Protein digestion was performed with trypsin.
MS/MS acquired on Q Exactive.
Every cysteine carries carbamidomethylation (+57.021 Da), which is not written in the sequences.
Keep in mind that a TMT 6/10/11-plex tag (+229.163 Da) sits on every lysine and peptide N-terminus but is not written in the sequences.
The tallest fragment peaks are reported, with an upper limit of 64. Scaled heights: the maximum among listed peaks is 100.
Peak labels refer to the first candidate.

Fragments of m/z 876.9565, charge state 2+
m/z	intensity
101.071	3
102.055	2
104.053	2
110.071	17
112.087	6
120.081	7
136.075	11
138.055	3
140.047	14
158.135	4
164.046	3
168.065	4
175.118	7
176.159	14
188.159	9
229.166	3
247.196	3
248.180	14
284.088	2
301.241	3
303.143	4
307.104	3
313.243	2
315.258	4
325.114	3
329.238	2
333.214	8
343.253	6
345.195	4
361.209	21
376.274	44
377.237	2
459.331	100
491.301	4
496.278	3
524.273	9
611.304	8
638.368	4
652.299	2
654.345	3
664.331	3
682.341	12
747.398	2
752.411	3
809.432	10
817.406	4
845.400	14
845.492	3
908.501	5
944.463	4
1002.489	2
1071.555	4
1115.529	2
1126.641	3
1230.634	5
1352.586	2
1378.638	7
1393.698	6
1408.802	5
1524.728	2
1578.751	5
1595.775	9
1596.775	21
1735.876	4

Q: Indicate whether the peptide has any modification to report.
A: Modifications to report: none.

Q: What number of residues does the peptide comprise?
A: The peptide is 11 residues long.

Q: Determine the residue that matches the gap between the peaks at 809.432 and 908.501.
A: The interval measures 99.069 and matches valine (V), residue mass 99.068.

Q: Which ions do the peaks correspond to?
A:
376.274: y1+
361.209: b1+
845.400: b5+
682.341: b4+
136.075: immonium Y
809.432: y5+
524.273: b2+
333.214: a1+
611.304: b3+
120.081: immonium F
908.501: y6+
638.368: y3+
491.301: y2+
817.406: a5+
944.463: b6+
1071.555: y7+
752.411: y4+
496.278: a2+
654.345: a4+
664.331: b4-H2O+
1115.529: b8+
104.053: immonium M

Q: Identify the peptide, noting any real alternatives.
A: MYSAYVGNFDK [firm]